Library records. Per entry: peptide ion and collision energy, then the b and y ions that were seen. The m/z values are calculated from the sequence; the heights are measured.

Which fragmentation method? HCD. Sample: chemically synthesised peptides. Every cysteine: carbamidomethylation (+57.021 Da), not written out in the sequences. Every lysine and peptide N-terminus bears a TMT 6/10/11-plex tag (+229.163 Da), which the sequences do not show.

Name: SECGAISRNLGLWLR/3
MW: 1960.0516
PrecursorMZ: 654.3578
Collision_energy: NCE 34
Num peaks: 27
175.119 999 y1
288.203 100 y2
317.202 90 b1
446.245 180 b2
474.282 100 y3
514.312 40 y8++
545.779 240 b8++
557.828 40 y9++
587.366 50 y4
602.801 140 b9++
606.275 60 b3
614.370 60 y10++
644.388 430 y5
649.888 50 y11++
659.343 60 b10++
663.297 230 b4
678.399 50 y12++
687.854 340 b11++
734.334 460 b5
744.396 859 b12++
757.472 100 y6
758.414 200 y13++
822.936 80 y14++
837.435 649 b13++
847.418 150 b6
871.515 170 y7
893.977 280 b14++

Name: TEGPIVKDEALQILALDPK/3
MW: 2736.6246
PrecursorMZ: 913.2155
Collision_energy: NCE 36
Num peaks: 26
331.218 30 b1
376.276 60 y1
460.260 70 b2
473.328 999 y2
517.282 30 b3
588.355 50 y3
592.376 30 b7++
649.890 150 b8++
701.440 30 y4
714.411 110 b9++
727.419 30 b5
749.930 140 b10++
772.477 50 y5
806.472 150 b11++
826.487 30 b6
870.501 380 b12++
885.561 50 y6
927.043 180 b13++
983.585 110 b14++
998.645 20 y7
1019.103 70 b15++
1075.646 20 b16++
1126.703 10 y8
1133.159 120 b17++
1298.772 10 b8
1439.867 10 y11

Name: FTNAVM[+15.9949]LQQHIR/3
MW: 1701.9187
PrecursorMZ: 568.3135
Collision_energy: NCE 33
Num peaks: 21
175.119 150 y1
213.135 20 y3++
288.203 90 y2
341.193 10 y5++
377.239 40 b1
397.735 30 y6++
425.262 140 y3
471.253 60 y7++
478.286 50 b2
520.787 20 y8++
553.320 270 y4
592.329 480 b3
663.366 999 b4
681.379 330 y5
708.369 20 b10++
762.435 360 b5
794.463 350 y6
909.470 100 b6
941.499 180 y7
1022.554 20 b7
1040.567 20 y8

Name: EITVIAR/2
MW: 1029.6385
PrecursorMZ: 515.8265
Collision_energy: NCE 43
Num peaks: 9
175.119 999 y1
246.156 110 y2
359.213 370 b1
458.309 60 y4
472.297 250 b2
559.356 100 y5
573.345 669 b3
672.413 569 b4
785.497 100 b5

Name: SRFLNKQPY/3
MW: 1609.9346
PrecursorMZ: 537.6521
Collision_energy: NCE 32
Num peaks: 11
182.081 111 y1
237.155 111 b2++
279.134 999 y2
424.253 55 b5++
602.882 222 b6++
666.911 555 b7++
764.450 55 y4
847.499 111 b5
878.493 55 y5
991.577 55 y6
1138.646 55 y7

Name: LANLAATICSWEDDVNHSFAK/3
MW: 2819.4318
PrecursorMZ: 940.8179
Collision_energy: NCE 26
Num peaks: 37
343.254 330 b1
376.276 659 y1
409.740 450 y5++
414.291 120 b2
447.313 350 y2
466.761 390 y6++
516.295 420 y7++
573.809 669 y8++
594.381 440 y3
631.322 350 y9++
641.418 180 b4
681.413 999 y4
695.844 210 y10++
712.456 270 b5
783.493 410 b6
788.883 170 y11++
818.472 410 y5
832.399 190 y12++
884.540 410 b7
912.415 110 y13++
932.515 819 y6
968.957 170 y14++
997.624 400 b8
1019.481 100 y15++
1031.583 120 y7
1054.999 180 y16++
1070.520 599 b17++
1090.518 270 y17++
1114.036 480 b18++
1157.655 290 b9
1187.570 160 b19++
1223.089 210 b20++
1239.600 170 y20++
1244.687 170 b10
1261.637 160 y9
1390.680 170 y10
1674.836 130 b13

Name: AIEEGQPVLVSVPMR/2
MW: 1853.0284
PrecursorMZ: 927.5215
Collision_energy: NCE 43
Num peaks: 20
175.119 440 y1
301.207 999 b1
306.159 40 y2
403.212 400 y3
414.291 410 b2
502.281 120 y4
543.334 370 b3
589.313 180 y5
672.377 330 b4
688.381 120 y6
729.398 270 b5
801.465 90 y7
857.457 669 b6
997.586 360 y9
1053.578 100 b8
1166.662 60 b9
1182.666 200 y11
1311.709 110 y12
1440.752 90 y13
1553.836 50 y14

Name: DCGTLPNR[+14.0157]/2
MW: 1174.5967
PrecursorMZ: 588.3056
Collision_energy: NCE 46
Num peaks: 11
189.135 999 y1
345.197 300 b1
400.230 140 y3
505.228 120 b2
513.314 40 y4
562.249 230 b3
614.362 20 y5
663.297 460 b4
671.383 50 y6
776.381 110 b5
831.414 150 y7